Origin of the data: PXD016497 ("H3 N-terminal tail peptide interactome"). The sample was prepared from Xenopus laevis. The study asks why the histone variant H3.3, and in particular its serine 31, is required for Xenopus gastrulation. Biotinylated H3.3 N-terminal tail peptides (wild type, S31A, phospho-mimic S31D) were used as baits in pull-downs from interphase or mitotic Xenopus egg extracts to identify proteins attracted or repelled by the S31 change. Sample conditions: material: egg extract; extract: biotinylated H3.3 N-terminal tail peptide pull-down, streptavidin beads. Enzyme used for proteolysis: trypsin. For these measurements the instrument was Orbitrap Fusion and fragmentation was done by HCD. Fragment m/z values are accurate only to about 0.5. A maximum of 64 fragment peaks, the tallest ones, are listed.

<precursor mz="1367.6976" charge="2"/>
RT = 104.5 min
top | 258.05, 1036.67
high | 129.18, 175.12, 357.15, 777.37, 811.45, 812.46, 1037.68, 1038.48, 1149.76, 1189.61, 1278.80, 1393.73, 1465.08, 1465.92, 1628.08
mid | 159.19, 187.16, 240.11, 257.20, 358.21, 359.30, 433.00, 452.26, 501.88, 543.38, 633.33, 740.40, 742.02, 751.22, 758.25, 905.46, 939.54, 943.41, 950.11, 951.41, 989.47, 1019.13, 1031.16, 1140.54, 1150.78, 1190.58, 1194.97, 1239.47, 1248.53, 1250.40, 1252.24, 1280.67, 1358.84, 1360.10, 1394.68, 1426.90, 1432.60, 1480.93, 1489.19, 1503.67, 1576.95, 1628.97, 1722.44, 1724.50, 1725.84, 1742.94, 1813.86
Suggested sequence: AWVWNTYADYADELPKPELLAIR
Match confidence: 99%
Modified residues: none
Elemental formula: C129H188N30O36
Mass error: +0.1 ppm
Bonds covered: 15 of 22
Species: Xenopus laevis
Order not fixed by the main ion series: A1-W2, N5-T6, P17-I22
Peak assignments: imm. W 159.19; y1 175.12; b2-H2O 240.11; b2 258.05; b3 357.15; b4 543.38; b6-H2O 740.40; b6 758.25; y7 811.45; y7 13C 812.46; y8 939.54; y9 1036.67; y9 13C 1037.68; y10 1149.76; y10 13C 1150.78; y20++ 1189.61; y21++ 1239.47; y11 1278.80; b22++ 1280.67; precursor-H2O++ 1358.84; y12 1393.73; y12 13C 1394.68; y13 1465.08; y13 13C 1465.92; y14 1628.08; y14 13C 1628.97; y15-NH3 1725.84; y15 1742.94; y16 1813.86